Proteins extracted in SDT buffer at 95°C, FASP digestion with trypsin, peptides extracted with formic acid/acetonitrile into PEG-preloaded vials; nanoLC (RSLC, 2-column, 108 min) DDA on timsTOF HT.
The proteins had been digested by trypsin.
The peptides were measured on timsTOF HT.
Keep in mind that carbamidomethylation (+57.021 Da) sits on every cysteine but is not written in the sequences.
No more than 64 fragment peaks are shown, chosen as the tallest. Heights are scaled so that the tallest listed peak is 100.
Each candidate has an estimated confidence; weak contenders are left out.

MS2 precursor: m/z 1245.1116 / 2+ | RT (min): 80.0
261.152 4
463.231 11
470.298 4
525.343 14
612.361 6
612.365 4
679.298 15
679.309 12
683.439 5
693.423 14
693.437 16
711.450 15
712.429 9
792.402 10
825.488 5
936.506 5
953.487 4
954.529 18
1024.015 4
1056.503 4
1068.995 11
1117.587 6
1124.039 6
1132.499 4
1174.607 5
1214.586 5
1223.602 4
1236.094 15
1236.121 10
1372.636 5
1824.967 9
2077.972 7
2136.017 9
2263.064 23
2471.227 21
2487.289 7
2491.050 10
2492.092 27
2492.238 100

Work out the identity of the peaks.
y2 at 261.152; y4 at 463.231; b5 at 525.343; b6 at 612.365; y6 at 679.309; b7-H2O at 693.423; b7 at 711.450; y7 at 792.402; b9 at 825.488; b10-H2O at 936.506; b10 at 954.529; y9 at 1056.503; b11 at 1117.587; b12 at 1174.607; y11 at 1214.586; parent-H2O^2+ at 1236.121; y13 at 1372.636; y20 at 2077.972; y22 at 2263.064

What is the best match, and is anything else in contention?
LLQGLSVGGEYGTSATYLSEMANK, probability 0.99